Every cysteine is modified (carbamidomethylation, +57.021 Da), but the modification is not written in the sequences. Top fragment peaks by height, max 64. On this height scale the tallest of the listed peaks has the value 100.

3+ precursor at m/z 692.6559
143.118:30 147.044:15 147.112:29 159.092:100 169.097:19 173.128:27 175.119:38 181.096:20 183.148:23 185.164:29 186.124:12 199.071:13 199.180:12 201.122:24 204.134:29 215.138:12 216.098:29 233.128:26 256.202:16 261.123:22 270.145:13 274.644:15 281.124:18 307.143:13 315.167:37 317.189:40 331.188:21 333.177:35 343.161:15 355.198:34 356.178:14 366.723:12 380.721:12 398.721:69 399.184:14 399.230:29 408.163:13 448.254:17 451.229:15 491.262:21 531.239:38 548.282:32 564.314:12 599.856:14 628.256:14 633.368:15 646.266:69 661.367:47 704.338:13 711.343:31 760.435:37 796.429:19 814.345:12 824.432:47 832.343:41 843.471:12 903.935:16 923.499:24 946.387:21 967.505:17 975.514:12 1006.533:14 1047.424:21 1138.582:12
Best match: DGGGEVSSQGPEDSLLGTQSR
Match confidence: tentative
Other possibilities: nothing close
Identified fragments: y6 at 661.367, y1 at 175.119, y5 at 548.282, y6²⁺ at 331.188, y4 at 491.262, y5²⁺ at 274.644, y8-H2O at 843.471

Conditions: Sample organism: Homo sapiens. Experimental condition: strain: SW1710; material: cultured cells; genotype: HDAC5 overexpression (lentiviral); health: urothelial carcinoma; medium: DMEM GlutaMAX with 10% fetal calf serum. The protease here was trypsin. Tandem mass spectra were obtained on Q Exactive by means of HCD fragmentation.